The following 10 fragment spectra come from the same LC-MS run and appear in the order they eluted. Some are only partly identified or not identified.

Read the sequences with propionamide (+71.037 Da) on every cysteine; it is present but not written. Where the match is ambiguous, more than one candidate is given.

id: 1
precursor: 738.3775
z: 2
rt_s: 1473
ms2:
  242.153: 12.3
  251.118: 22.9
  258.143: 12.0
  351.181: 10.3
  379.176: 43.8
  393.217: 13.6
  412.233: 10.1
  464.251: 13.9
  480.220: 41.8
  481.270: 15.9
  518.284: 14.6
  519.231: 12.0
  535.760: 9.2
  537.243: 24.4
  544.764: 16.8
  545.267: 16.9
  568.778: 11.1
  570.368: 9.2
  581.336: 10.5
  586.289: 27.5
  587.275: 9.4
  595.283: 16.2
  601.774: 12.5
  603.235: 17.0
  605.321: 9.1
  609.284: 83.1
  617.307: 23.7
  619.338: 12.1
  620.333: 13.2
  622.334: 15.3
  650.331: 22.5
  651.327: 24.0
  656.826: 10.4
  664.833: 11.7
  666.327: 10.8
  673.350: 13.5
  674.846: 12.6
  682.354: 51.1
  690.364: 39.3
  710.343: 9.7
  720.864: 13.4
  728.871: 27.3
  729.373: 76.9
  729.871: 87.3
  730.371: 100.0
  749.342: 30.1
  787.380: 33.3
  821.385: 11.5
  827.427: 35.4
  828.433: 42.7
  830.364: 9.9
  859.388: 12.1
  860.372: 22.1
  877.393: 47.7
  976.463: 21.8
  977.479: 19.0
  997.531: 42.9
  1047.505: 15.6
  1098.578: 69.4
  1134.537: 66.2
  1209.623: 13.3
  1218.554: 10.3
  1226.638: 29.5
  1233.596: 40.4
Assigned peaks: [(412.233, "y3 +HQK"), (749.342, "y5 +YC"), (877.393, "y6 +Q"), (976.463, "y7 +V"), (1047.505, "y8 +A"), (1134.537, "y9 +S"), (1233.596, "y10 +V"), (617.307, "y10^2"), (242.153, "b2 +QI"), (664.833, "b11^2"), (258.143, "y2-NH3"), (860.372, "y6-NH3"), (480.220, "y7-NH3^2"), (481.270, "b5-H2O"), (581.336, "b6-NH3"), (728.871, "p-H2O^2"), (729.373, "p-NH3^2"), (603.235, "QYCH internal"), (729.871, "p-NH3^2+i"), (730.371, "p-NH3^2+2i")]
Likeliest peptide: QIVSAVQYCHQK via the M+1 peak
Chance of being right: 99%

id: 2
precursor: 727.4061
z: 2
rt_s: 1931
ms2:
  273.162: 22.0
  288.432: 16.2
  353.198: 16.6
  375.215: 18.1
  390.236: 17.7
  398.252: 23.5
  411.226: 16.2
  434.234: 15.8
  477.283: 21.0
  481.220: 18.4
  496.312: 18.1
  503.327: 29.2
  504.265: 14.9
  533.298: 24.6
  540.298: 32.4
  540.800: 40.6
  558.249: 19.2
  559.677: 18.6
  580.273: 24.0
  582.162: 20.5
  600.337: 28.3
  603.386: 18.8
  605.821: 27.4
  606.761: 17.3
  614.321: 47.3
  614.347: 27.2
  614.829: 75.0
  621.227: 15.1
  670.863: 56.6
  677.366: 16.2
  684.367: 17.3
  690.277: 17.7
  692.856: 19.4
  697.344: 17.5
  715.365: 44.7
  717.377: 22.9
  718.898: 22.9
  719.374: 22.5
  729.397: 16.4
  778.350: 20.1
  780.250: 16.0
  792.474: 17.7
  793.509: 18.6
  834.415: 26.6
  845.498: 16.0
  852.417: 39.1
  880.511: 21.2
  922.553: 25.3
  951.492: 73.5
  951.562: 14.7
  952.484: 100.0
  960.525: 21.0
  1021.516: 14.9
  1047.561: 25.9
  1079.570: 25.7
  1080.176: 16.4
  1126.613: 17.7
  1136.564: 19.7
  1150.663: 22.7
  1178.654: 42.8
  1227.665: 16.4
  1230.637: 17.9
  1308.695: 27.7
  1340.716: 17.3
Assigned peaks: [(600.337, "y5"), (715.365, "y6 +D"), (852.417, "y7 +H"), (951.492, "y8 +V"), (614.321, "y10^2 +YI"), (1340.716, "y11 +I"), (670.863, "y11^2"), (390.236, "b3 +IIY"), (503.327, "b4 +I"), (697.344, "y6-H2O"), (834.415, "y7-H2O"), (1047.561, "y9-NH3"), (718.898, "p-NH3^2")]
Likeliest peptide: IIYIVHDEVKD(-h2o)K
Chance of being right: 60%
Could also be: IIYIVHDE(-h2o)VKDK - 20%
Localization is not certain.

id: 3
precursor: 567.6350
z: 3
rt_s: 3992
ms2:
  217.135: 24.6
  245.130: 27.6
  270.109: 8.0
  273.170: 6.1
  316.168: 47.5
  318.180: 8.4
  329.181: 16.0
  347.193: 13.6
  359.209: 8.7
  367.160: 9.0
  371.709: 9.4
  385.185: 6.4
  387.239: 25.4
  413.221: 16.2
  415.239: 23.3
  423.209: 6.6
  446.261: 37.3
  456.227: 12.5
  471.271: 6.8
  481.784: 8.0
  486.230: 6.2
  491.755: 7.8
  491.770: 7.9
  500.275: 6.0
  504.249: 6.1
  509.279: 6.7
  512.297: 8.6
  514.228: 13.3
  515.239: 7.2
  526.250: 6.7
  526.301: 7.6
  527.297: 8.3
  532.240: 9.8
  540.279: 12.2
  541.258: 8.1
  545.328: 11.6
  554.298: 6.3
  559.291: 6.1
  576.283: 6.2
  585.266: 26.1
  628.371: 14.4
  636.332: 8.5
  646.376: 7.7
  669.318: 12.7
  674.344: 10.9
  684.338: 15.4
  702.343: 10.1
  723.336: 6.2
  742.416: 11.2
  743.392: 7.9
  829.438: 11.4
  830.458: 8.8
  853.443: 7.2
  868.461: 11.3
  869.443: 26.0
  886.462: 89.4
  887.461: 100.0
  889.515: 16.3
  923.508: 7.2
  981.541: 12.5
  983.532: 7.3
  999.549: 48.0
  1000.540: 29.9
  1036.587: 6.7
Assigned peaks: [(347.193, "y3 +EAK"), (446.261, "y4 +V"), (545.328, "y5 +V"), (273.170, "y5^2"), (646.376, "y6 +T"), (829.438, "y8 +S(-h2o)N"), (886.462, "y9 +G"), (999.549, "y10 +I"), (500.275, "y10^2"), (532.240, "b5"), (702.343, "b7 +AV"), (329.181, "y3-H2O"), (628.371, "y6-H2O"), (742.416, "y7-H2O"), (743.392, "y7-NH3"), (371.709, "y7-H2O^2"), (868.461, "y9-H2O"), (869.443, "y9-NH3"), (981.541, "y10-H2O"), (270.109, "b3-H2O"), (367.160, "b4-H2O"), (514.228, "b5-H2O"), (585.266, "b6-H2O"), (684.338, "b7-H2O"), (217.135, "PF-CO internal"), (245.130, "PF internal"), (316.168, "APF internal"), (318.180, "FAV internal"), (887.461, "y9+i")]
Likeliest peptide: ESAPFAVIGS(-h2o)NTVVEAK
Chance of being right: 45%
Could also be: ESAPFAVIGSNT(-h2o)VVEAK - 40%
Localization is not certain.

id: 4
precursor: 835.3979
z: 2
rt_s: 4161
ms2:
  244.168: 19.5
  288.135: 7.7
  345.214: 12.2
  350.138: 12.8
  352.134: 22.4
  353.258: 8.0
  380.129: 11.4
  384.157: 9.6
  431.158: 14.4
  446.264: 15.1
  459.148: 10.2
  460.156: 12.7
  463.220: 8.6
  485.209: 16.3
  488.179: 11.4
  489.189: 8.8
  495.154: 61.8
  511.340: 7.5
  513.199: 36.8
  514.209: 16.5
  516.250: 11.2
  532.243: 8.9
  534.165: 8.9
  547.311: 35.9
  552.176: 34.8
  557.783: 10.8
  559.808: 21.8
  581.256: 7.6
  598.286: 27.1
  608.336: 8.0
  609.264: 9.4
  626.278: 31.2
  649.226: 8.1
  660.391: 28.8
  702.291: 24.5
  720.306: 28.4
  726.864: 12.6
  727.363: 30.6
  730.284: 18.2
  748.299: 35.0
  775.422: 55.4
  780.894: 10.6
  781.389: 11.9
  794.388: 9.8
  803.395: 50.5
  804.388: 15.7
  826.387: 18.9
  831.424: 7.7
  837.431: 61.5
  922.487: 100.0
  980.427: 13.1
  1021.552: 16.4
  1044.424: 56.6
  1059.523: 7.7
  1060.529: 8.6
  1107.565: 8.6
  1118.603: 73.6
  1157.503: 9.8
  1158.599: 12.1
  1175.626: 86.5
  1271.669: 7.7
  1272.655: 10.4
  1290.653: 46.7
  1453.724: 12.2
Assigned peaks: [(244.168, "y2 +PK"), (345.214, "y3 +T"), (446.264, "y4 +T"), (547.311, "y5 +T"), (660.391, "y6 +L"), (775.422, "y7 +D"), (922.487, "y8 +F"), (1021.552, "y9 +V"), (1118.603, "y10 +P"), (559.808, "y10^2"), (1175.626, "y11 +G"), (1290.653, "y12 +D"), (1453.724, "y13 +Y"), (727.363, "y13^2"), (380.129, "b3 +(fo)-GMY"), (495.154, "b4 +D"), (552.176, "b5 +G"), (649.226, "b6 +P"), (748.299, "b7 +V"), (1158.599, "y11-NH3"), (1272.655, "y12-H2O"), (534.165, "b5-H2O"), (730.284, "b7-H2O"), (352.134, "a3"), (720.306, "a7"), (826.387, "p-H2O^2")]
Likeliest peptide: (fo)-GMYDGPVFDLTTTPK
Chance of being right: 85%

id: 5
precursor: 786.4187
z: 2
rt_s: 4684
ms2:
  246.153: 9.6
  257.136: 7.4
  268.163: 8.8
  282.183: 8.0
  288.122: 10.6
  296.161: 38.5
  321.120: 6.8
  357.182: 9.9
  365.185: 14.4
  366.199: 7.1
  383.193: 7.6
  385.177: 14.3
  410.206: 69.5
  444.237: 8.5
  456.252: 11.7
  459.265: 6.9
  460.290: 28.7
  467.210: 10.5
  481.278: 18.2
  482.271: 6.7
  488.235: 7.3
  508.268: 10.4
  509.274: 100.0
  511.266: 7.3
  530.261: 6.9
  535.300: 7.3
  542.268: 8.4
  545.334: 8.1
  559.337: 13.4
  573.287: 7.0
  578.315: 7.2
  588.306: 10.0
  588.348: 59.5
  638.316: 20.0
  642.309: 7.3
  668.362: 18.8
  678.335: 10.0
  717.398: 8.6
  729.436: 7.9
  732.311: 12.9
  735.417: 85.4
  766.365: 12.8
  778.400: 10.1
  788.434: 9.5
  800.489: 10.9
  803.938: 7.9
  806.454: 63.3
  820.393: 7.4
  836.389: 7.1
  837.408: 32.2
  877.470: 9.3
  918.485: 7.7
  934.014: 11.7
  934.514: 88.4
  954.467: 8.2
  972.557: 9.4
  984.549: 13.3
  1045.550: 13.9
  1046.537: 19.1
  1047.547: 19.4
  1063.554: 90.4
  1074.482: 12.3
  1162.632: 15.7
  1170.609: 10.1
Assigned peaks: [(246.153, "y2 +AR"), (460.290, "y4 +TI"), (588.348, "y5 +Q"), (735.417, "y6 +F"), (806.454, "y7 +A"), (934.514, "y8 +Q"), (1063.554, "y9 +E"), (1162.632, "y10 +V"), (296.161, "b3 +(pyro)-EAI"), (410.206, "b4 +N"), (509.274, "b5 +V"), (638.316, "b6 +E"), (837.408, "b8 +QA"), (717.398, "y6-H2O"), (788.434, "y7-H2O"), (1045.550, "y9-H2O"), (1046.537, "y9-NH3"), (820.393, "b8-NH3"), (268.163, "a3"), (481.278, "a5"), (1047.547, "y9-NH3+i")]
Likeliest peptide: (pyro)-EAINVEQAFQTIAR
Chance of being right: 75%

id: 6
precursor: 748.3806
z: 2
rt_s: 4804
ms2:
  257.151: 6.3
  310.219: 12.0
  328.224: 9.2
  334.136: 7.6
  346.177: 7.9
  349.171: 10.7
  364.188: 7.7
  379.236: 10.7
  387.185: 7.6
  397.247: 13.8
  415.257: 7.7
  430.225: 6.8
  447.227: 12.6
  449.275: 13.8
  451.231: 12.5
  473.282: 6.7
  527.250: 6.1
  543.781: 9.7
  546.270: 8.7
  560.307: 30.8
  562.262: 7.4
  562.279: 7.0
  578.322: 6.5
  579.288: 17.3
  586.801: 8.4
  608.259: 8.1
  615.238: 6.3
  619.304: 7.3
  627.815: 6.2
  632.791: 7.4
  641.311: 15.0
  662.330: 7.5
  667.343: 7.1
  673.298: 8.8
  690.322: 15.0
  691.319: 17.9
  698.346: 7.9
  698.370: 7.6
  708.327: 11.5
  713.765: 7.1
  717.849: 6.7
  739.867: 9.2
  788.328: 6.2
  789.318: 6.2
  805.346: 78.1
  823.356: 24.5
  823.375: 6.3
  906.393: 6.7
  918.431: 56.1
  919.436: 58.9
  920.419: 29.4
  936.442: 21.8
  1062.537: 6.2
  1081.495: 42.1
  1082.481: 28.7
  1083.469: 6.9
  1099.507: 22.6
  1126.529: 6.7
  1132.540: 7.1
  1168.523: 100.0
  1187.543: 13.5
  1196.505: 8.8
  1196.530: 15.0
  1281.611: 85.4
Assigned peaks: [(451.231, "y3 +FER"), (579.288, "y4 +Q"), (690.322, "y5 +E(-h2o)"), (805.346, "y6 +D"), (918.431, "y7 +I"), (1081.495, "y8 +Y"), (1168.523, "y9 +S"), (1281.611, "y10 +I"), (641.311, "y10^2"), (328.224, "b3 +TII"), (415.257, "b4 +S"), (578.322, "b5 +Y"), (562.262, "y4-NH3"), (673.298, "y5-NH3"), (788.328, "y6-NH3"), (632.791, "y10-NH3^2"), (397.247, "b4-H2O"), (560.307, "b5-H2O"), (739.867, "p-NH3^2"), (346.177, "ISY-H2O internal"), (364.188, "ISY internal"), (919.436, "y7+i")]
Likeliest peptide: TIISYIDE(-h2o)QFER
Chance of being right: 55%
Could also be: TIISYID(-h2o)EQFER - 30%
Localization is not certain.

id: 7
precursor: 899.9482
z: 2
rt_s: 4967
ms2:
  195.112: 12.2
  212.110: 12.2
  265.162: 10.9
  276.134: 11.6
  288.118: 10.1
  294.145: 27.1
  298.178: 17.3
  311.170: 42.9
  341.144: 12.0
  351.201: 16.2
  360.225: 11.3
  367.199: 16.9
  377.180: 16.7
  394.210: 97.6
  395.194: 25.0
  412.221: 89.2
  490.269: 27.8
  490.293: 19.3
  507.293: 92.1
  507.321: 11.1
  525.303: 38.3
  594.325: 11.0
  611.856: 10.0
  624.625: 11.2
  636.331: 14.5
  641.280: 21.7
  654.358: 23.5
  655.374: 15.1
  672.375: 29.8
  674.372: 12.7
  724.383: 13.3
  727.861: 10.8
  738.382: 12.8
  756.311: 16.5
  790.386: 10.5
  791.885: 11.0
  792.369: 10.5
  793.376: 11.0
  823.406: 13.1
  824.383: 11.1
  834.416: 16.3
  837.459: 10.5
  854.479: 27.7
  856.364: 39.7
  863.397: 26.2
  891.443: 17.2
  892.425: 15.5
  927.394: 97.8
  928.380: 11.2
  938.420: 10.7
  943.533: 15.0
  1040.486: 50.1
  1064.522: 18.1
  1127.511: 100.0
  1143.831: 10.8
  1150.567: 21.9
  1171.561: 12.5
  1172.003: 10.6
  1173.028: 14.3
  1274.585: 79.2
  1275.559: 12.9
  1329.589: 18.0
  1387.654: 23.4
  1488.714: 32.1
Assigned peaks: [(641.280, "y4"), (856.364, "y6 +TN"), (927.394, "y7 +A"), (1040.486, "y8 +L"), (1127.511, "y9 +S"), (1274.585, "y10 +F"), (1387.654, "y11 +I"), (1488.714, "y12 +T"), (311.170, "b3 +NPV"), (412.221, "b4 +T"), (525.303, "b5 +I"), (672.375, "b6 +F"), (943.533, "b9 +SLA"), (792.369, "y6-CH4SO"), (863.397, "y7-CH4SO"), (834.416, "y14-NH3^2"), (294.145, "b3-NH3"), (394.210, "b4-H2O"), (395.194, "b4-NH3"), (507.293, "b5-H2O"), (654.358, "b6-H2O"), (854.479, "b8-H2O"), (891.443, "p-NH3^2"), (298.178, "PVT internal")]
Likeliest peptide: NPVTIFSLATNEM(ox)W(kyn)R
Chance of being right: 85%

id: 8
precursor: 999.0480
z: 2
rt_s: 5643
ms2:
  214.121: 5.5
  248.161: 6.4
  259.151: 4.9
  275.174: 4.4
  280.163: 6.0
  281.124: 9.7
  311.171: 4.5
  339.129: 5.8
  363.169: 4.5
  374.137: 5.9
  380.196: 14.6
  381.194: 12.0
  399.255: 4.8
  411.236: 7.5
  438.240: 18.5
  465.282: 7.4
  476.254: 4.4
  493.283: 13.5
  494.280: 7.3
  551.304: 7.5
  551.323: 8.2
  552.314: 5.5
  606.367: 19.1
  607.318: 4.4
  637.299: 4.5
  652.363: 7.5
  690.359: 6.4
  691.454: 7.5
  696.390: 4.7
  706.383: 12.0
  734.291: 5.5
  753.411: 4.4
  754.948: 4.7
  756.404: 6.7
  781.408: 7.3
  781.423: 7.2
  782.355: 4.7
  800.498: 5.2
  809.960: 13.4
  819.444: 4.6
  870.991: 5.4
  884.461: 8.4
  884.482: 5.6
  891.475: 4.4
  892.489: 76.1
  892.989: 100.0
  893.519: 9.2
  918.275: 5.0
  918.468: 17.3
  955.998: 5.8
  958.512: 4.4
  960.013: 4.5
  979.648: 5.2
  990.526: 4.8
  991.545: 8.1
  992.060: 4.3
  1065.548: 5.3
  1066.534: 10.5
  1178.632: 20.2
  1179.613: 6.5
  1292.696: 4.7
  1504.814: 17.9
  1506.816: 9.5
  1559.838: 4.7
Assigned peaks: [(706.383, "y5"), (819.444, "y6 +L"), (918.468, "b7"), (1065.548, "b8 +F"), (1178.632, "b9 +L"), (990.526, "p-NH3^2")]
Likeliest peptide: FLDLWN(deam)KFLLEHHKR
Chance of being right: 20%
Could also be: IIHCDLKPENIVLYQK - 5%
Different peptides fit this precursor.

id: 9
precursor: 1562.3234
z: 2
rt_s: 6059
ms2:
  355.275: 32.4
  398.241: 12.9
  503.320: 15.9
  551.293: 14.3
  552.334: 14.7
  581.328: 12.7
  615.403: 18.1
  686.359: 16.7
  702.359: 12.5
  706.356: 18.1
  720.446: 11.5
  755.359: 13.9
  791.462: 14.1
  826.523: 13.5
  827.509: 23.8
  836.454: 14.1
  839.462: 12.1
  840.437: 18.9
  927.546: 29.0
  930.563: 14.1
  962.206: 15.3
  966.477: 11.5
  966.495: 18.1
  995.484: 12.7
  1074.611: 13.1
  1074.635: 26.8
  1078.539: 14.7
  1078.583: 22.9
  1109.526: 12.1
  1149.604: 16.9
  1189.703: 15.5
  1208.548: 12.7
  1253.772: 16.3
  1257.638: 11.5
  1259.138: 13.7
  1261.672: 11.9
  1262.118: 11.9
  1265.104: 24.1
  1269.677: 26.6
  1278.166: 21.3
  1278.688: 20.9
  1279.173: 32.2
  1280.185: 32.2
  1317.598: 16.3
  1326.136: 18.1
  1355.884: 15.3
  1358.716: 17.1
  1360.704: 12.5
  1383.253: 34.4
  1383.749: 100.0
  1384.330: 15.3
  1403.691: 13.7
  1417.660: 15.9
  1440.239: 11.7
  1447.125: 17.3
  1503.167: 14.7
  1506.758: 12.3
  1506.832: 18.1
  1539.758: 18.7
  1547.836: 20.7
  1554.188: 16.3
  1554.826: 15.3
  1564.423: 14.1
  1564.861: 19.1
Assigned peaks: [(615.403, "y5"), (927.546, "y8 +TNP"), (1074.611, "y9 +F"), (1278.166, "y25^2"), (1383.253, "y27^2 +PL"), (1078.583, "b11"), (1149.604, "b12 +A"), (1269.677, "y25-NH3^2"), (1383.749, "y27^2+i")]
Likeliest peptide: DGSVPLPAEVLAGGCAGGSQVIFTNPLE(me)IVK
Chance of being right: 35%

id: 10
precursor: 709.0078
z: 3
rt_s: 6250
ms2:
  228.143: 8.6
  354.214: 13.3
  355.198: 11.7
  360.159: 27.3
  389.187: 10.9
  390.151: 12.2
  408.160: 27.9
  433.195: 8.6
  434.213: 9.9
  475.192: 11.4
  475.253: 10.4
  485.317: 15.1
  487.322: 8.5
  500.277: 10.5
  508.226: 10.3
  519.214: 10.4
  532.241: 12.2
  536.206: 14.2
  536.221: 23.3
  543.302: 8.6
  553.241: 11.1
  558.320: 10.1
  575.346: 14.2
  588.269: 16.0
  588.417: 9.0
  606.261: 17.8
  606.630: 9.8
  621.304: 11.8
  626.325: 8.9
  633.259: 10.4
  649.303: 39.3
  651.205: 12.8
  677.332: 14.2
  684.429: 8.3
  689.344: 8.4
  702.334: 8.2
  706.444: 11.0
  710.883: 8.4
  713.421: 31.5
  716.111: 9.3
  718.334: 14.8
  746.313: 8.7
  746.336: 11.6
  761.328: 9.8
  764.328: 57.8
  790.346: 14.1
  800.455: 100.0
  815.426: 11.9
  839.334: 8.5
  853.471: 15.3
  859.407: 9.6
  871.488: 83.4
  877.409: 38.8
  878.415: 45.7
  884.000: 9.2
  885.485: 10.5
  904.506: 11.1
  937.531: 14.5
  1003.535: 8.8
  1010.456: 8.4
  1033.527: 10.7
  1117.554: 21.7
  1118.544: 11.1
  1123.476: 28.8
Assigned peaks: [(485.317, "y4"), (713.421, "y6 +DI"), (800.455, "y7 +S"), (871.488, "y8 +A"), (1117.554, "y10 +DM"), (408.160, "b3 +(fo)-MFT"), (536.221, "b5 +AG"), (649.303, "b6 +I"), (764.328, "b7 +D"), (877.409, "b8 +L"), (1123.476, "b10 +MD"), (354.214, "y3-H2O"), (355.198, "y3-NH3"), (853.471, "y8-H2O"), (390.151, "b3-H2O"), (746.313, "b7-H2O"), (859.407, "b8-H2O"), (508.226, "a5"), (621.304, "a6"), (360.159, "DLM internal")]
Likeliest peptide: (fo)-MFTAGIDLMDMASDILQPK
Chance of being right: 85%

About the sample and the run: Sample: Homo sapiens. The sample: material: cerebral cortex; clinical group: chronic traumatic encephalopathy; extract: sarkosyl-insoluble fraction. Protein digestion was performed with trypsin. The spectra were recorded on timsTOF Pro.